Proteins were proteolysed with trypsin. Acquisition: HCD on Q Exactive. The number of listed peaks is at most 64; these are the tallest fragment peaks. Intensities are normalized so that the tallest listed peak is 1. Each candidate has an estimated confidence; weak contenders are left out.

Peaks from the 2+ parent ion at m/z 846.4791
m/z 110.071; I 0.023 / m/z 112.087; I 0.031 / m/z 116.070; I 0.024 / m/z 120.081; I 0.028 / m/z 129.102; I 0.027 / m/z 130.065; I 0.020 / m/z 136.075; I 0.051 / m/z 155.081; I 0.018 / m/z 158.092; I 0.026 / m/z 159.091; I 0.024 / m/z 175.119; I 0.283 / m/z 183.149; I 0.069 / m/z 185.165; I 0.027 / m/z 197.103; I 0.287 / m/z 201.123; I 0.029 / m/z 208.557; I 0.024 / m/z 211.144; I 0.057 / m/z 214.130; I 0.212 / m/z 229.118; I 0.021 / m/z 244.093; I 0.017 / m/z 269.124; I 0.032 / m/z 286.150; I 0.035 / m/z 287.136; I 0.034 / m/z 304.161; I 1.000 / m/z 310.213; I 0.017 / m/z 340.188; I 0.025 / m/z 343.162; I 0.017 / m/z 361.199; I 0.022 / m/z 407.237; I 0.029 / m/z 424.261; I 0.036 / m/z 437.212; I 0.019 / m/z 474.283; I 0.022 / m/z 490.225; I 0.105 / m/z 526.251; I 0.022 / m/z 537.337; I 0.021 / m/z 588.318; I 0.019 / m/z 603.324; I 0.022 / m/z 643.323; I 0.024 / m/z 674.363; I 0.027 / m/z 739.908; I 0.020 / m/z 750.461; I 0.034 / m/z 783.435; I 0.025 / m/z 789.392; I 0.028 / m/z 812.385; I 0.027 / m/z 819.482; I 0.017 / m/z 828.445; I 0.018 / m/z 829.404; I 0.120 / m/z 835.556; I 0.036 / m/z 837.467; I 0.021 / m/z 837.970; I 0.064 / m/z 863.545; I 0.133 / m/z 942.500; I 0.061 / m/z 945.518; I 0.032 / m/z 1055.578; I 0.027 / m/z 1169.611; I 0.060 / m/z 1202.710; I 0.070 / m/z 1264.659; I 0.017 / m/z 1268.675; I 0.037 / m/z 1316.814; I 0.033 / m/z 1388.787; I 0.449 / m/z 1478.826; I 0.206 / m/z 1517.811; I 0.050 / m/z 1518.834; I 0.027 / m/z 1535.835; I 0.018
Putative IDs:
1) GRPIVNLLPLEADER (99%)
Formula: C74H126N22O23 | Mass error: +4.2 ppm | Matched intensity: 82% | Cleavages seen: 10 of 14 | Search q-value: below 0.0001 | Order not shown by the fragments: G1-R2, P3-I4, P9-L10, A12-D13
Explained peaks:
175.119 y1
304.161 y2
490.225 y4
829.404 y7
942.500 y8
1055.578 y9
1169.611 y10
1268.675 y11
1478.826 y13
739.908 y13++
214.130 b2
424.261 b4
750.461 b7
863.545 b8
537.337 b10++
1202.710 b11
1388.787 b13
1517.811 b14
158.092 y1-NH3
286.150 y2-H2O
287.136 y2-NH3
812.385 y7-NH3
197.103 b2-NH3
407.237 b4-NH3
837.467 parent-H2O++
837.970 parent-NH3++
183.149 internal PI-CO
211.144 internal PI
310.213 internal PIV
340.188 internal PLE
526.251 internal PLEAD
112.087 immonium R-NH3